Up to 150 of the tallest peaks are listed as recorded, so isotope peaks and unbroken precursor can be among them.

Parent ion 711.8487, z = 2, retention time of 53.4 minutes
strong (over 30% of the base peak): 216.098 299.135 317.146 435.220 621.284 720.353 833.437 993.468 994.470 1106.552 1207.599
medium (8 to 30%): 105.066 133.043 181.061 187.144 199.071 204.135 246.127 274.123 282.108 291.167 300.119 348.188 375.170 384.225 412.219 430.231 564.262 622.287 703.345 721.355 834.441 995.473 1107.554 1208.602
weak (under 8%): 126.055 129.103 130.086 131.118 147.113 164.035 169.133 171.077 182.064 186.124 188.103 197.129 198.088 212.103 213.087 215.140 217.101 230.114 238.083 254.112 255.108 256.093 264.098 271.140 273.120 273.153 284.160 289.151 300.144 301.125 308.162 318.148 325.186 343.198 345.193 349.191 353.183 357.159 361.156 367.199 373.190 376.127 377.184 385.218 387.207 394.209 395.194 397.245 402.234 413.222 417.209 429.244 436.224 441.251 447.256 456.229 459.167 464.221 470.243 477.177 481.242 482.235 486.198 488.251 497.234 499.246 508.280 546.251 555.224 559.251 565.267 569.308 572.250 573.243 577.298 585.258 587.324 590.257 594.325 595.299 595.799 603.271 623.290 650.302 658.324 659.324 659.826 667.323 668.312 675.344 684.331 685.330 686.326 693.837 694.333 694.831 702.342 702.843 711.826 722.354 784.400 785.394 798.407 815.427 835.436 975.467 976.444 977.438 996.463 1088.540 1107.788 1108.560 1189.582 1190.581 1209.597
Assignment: SQTLC[+57.0215]IVGESGSGK (secure)
Formula: C57H99N17O23S
Mass error: +0.6 ppm
Bonds covered: 12 of 13
Precursor neutral mass: 1421.683 Da
Residues the ladder does not order: S1-Q2
Matched peaks: 129.103 y1-H2O, 130.086 y1-NH3, 133.043 imm. C(cam), 147.113 y1, 186.124 y2-H2O, 187.144 internal-TL-CO, 188.103 a2, 197.129 internal-TL-H2O, 198.088 b2-H2O, 199.071 b2-NH3, 204.135 y2, 212.103 internal-QT-H2O, 215.140 internal-TL, 216.098 b2, 217.101 b2 M+1, 230.114 internal-QT, 246.127 internal-LC[+57.0215]-CO, 273.153 y3-H2O, 274.123 internal-LC[+57.0215], 289.151 a3, 291.167 y3, 299.135 b3-H2O, 300.119 b3-NH3, 301.125 b3-NH3 M+1, 317.146 b3, 318.148 b3 M+1, 325.186 internal-QTL-H2O, 343.198 internal-QTL, 348.188 y4, 349.191 y4 M+1, 357.159 internal-TLC[+57.0215]-H2O, 373.190 internal-C[+57.0215]IV, 375.170 internal-TLC[+57.0215], 387.207 internal-LC[+57.0215]I, 402.234 a4, 412.219 b4-H2O, 413.222 b4-H2O M+1, 417.209 y5-H2O, 430.231 b4, 435.220 y5, 436.224 y5 M+1, 488.251 internal-TLC[+57.0215]I, 497.234 y10++, 546.251 y6-H2O, 564.262 y6, 565.267 y6 M+1, 572.250 b5-H2O, 590.257 b5, 595.299 y12-H2O++, 595.799 y12-H2O++ M+1, 603.271 y7-H2O, 621.284 y7, 622.287 y7 M+1, 623.290 y7 M+2, 659.324 y13-H2O++, 659.826 y13-H2O++ M+1, 685.330 b6-H2O, 702.342 y8-H2O, 702.843 p-H2O++, 703.345 b6, 720.353 y8, 721.355 y8 M+1, 722.354 y8 M+2, 784.400 b7-H2O, 815.427 y9-H2O, 833.437 y9, 834.441 y9 M+1, 976.444 y10-NH3, 993.468 y10, 994.470 y10 M+1, 995.473 y10 M+2, 1088.540 y11-H2O, 1106.552 y11, 1107.554 y11 M+1, 1108.560 y11 M+2, 1189.582 y12-H2O, 1190.581 y12-H2O M+1, 1207.599 y12, 1208.602 y12 M+1, 1209.597 y12 M+2

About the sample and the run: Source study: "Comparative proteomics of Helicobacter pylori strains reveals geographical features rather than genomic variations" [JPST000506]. Sample conditions: organism: Helicobacter pylori. For digestion, trypsin was used.